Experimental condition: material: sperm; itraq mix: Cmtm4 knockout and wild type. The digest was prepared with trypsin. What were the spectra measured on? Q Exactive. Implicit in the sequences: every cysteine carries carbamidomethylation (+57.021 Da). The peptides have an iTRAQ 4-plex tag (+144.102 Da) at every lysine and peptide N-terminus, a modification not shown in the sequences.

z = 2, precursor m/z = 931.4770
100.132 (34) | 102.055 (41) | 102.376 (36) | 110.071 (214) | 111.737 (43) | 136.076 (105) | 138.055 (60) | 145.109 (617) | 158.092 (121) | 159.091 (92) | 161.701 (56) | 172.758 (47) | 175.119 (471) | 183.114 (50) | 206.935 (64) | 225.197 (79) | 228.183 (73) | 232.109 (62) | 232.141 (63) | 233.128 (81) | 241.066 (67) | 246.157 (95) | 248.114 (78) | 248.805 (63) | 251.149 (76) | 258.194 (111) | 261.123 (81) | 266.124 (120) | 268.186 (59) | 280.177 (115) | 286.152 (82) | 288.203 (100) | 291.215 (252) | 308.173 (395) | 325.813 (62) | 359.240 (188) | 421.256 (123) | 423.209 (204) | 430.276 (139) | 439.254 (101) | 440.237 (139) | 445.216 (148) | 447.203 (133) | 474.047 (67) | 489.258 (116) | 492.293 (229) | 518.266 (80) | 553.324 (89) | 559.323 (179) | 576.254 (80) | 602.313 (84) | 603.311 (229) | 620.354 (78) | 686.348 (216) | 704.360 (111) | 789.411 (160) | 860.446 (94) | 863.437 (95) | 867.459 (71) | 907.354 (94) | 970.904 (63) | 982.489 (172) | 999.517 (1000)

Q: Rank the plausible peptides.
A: {"YLAQQDPYWLHQR": "99%"}

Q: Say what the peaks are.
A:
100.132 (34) n/a | 102.055 (41) n/a | 102.376 (36) n/a | 110.071 (214) immonium H | 111.737 (43) n/a | 136.076 (105) immonium Y | 138.055 (60) n/a | 145.109 (617) intact tag | 158.092 (121) y1-NH3 | 159.091 (92) immonium W | 161.701 (56) n/a | 172.758 (47) n/a | 175.119 (471) y1 | 183.114 (50) n/a | 206.935 (64) n/a | 225.197 (79) n/a | 228.183 (73) n/a | 232.109 (62) n/a | 232.141 (63) n/a | 233.128 (81) PY-CO internal | 241.066 (67) n/a | 246.157 (95) n/a | 248.114 (78) n/a | 248.805 (63) n/a | 251.149 (76) LH internal | 258.194 (111) n/a | 261.123 (81) PY internal | 266.124 (120) HQ internal | 268.186 (59) n/a | 280.177 (115) a1 | 286.152 (82) y2-NH3 | 288.203 (100) n/a | 291.215 (252) n/a | 308.173 (395) b1 | 325.813 (62) n/a | 359.240 (188) n/a | 421.256 (123) b2 | 423.209 (204) y3-NH3 | 430.276 (139) n/a | 439.254 (101) n/a | 440.237 (139) y3 | 445.216 (148) n/a | 447.203 (133) PYW internal | 474.047 (67) n/a | 489.258 (116) n/a | 492.293 (229) b3 | 518.266 (80) n/a | 553.324 (89) y4 | 559.323 (179) n/a | 576.254 (80) n/a | 602.313 (84) n/a | 603.311 (229) n/a | 620.354 (78) b4 | 686.348 (216) n/a | 704.360 (111) n/a | 789.411 (160) n/a | 860.446 (94) n/a | 863.437 (95) b6 | 867.459 (71) n/a | 907.354 (94) n/a | 970.904 (63) n/a | 982.489 (172) y7-NH3 | 999.517 (1000) y7

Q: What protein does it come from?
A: Protein SPMIP9 (Spmip9, Q9DAG4), residues 117 to 129.